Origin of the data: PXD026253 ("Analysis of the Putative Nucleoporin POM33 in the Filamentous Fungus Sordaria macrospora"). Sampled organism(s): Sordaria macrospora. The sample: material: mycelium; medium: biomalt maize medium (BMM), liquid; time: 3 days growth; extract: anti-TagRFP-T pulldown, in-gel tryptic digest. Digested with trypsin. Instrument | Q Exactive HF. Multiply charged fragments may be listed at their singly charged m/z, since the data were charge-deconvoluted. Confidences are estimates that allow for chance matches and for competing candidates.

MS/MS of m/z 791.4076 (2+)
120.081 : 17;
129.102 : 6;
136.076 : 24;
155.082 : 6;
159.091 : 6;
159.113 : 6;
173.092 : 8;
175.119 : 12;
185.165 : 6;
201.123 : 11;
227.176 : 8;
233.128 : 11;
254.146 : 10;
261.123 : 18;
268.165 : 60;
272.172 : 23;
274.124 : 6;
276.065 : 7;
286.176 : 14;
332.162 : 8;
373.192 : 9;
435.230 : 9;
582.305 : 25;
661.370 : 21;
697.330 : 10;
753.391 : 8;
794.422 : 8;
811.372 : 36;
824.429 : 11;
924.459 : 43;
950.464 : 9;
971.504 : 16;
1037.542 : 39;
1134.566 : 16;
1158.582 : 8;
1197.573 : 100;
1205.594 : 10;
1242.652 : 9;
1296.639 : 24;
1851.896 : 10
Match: [Formyl]-FLANNTVLATGGYGR
Certainty: very low
Annotated peaks: 175.119 y1, 794.422 y8, 332.162 y7-H2O++, 1205.594 y12-NH3, 120.081 Imm-F, 136.076 Imm-Y